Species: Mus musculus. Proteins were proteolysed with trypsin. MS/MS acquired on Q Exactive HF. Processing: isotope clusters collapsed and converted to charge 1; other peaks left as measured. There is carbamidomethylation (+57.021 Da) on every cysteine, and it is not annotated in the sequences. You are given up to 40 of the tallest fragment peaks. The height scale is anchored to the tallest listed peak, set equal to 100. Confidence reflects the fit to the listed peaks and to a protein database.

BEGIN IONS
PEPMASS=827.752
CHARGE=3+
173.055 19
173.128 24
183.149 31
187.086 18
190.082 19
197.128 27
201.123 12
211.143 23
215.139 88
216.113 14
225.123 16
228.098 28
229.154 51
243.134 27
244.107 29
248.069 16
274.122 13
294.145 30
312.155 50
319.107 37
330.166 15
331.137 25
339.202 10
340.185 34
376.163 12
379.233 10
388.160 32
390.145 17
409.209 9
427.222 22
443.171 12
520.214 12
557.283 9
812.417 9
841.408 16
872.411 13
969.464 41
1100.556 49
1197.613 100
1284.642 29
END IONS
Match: EISLGAESAPLESPPPQHHFQPL
ID confidence: 0.90
Modifications: none
Theoretical neutral mass: 2480.2336 Da
Matched intensity: 54%
Organism: Mus musculus
Measured neutral mass: 2480.234 Da
Order not shown by the fragments: E1-I2, L4-A9, P10-E12, P15-Q21, P22-L23
Identified fragments: [(173.128, "int(IS-CO)"), (201.123, "int(IS)"), (211.143, "y2-H2O"), (215.139, "a2"), (225.123, "b2-H2O"), (229.154, "y2"), (243.134, "b2"), (312.155, "b3-H2O"), (330.166, "b3"), (339.202, "y3-H2O"), (340.185, "y3-NH3"), (427.222, "int(PLES)"), (557.283, "int(PPPQH)"), (812.417, "y14++"), (1100.556, "y9"), (1197.613, "b12"), (1284.642, "b13")]